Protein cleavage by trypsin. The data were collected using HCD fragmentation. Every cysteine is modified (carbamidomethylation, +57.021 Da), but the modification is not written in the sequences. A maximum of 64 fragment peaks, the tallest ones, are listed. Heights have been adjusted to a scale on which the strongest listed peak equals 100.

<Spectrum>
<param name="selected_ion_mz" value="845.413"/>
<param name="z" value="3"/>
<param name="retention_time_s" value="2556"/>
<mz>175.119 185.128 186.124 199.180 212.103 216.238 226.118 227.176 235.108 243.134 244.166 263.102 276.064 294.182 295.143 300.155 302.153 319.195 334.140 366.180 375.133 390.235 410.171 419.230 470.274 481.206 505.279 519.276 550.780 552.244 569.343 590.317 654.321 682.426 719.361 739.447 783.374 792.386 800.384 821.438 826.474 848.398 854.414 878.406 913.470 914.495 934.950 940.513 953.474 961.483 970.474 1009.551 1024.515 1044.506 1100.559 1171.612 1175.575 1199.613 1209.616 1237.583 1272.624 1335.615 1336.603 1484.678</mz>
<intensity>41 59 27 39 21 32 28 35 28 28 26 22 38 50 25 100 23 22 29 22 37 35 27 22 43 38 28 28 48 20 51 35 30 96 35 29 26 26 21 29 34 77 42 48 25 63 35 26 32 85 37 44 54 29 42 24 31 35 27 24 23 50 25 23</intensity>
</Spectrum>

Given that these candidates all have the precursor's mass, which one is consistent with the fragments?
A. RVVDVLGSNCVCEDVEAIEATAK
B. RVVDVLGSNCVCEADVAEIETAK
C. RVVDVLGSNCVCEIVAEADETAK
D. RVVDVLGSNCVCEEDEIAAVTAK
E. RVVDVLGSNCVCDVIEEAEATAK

E
How many b and y ions does each candidate match? 14 for A, 12 for B, 12 for C, 12 for D and 18 for E.

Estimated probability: 99%
Assignments:
682.426  b6
961.483  y9
848.398  y8
569.343  b5
1335.615  y12
550.780  b10++
470.274  b4
1100.559  b10
375.133  internal-VCD
590.317  y6
719.361  y7
390.235  y4
1199.613  b11
826.474  b8
1175.575  y11
739.447  b7
519.276  y5
940.513  b9
319.195  y3